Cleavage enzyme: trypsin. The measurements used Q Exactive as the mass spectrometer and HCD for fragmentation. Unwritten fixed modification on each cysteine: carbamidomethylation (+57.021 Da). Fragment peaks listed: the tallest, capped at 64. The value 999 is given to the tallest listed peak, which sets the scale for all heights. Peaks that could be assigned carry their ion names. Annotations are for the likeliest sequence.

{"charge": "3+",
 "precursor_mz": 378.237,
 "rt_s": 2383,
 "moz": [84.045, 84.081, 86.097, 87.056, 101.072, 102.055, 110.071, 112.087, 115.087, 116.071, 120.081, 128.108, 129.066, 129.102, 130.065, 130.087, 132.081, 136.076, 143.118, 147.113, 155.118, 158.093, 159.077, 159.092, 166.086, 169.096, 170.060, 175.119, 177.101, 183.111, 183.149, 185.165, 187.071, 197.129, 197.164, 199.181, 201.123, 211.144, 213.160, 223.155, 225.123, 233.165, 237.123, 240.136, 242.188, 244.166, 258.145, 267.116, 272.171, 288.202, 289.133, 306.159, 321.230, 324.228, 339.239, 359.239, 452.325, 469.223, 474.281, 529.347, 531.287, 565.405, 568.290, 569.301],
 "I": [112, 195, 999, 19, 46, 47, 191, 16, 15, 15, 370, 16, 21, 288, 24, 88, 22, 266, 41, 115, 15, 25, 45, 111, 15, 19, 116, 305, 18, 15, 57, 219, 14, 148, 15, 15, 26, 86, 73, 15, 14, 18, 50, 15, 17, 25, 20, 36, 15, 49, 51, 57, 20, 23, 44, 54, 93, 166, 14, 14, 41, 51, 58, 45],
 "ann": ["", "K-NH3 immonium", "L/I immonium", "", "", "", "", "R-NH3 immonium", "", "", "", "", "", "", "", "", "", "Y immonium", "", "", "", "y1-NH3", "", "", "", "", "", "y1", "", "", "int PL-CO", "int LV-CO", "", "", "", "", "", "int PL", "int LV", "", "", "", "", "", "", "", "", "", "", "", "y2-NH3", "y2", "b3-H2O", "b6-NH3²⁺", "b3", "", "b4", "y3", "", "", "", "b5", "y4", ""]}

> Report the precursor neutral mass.
Subtract 1.00728 from the m/z and multiply the result by 3: 1131.689 Da.

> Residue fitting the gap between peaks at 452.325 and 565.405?
The observed gap, 113.080, agrees with the residue mass of leucine or isoleucine (L/I), 113.084.

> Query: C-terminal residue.
Arginine, symbol R.

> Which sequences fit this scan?
KPLILVYMR - 0.99